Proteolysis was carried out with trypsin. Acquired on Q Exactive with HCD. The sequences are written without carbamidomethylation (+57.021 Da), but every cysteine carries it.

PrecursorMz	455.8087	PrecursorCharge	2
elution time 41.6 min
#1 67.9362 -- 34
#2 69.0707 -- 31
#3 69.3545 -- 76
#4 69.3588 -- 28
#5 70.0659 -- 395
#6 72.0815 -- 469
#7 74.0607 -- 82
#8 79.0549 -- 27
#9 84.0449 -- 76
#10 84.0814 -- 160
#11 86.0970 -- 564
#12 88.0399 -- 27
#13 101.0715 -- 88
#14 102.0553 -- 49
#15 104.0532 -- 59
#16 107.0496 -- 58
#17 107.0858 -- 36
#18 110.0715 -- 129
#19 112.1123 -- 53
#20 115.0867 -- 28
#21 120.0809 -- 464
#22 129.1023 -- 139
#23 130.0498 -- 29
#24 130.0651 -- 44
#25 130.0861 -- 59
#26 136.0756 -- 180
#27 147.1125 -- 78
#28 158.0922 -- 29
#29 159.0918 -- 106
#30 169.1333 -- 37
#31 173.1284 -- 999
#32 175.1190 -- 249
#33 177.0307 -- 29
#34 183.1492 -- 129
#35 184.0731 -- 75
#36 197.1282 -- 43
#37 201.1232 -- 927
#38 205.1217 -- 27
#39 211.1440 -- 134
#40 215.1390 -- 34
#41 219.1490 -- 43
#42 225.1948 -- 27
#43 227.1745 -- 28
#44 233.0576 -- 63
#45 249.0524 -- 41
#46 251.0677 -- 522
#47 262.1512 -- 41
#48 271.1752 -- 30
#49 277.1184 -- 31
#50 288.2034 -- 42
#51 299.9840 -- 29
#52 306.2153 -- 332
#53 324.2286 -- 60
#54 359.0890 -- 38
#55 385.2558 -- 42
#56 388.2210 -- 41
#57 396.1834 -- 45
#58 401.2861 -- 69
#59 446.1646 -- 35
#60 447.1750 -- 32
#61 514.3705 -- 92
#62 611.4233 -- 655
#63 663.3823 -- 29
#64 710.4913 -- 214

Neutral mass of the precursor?
Take the m/z, subtract 1.00728, multiply what remains by 2, and you get 909.603 Da.

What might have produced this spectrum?
TVVPLLLR [0.99]

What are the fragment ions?
ion	m/z
Imm-P	70.0659
Imm-V	72.0815
a1	74.0607
Imm-L/I	86.0970
y1-NH3	158.0922
int VP-CO	169.1333
a2	173.1284
y1	175.1190
int PL-CO	183.1492
int VP	197.1282
b2	201.1232
int PL	211.1440
int LL	227.1745
y2-NH3	271.1752
y2	288.2034
y5^2	306.2153
int PLL	324.2286
y3	401.2861
y4	514.3705
y5	611.4233
y6	710.4913

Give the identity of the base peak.
Ion a2 is the peak at m/z 173.1284: the first 2 residues (TV), charge 1+, minus CO.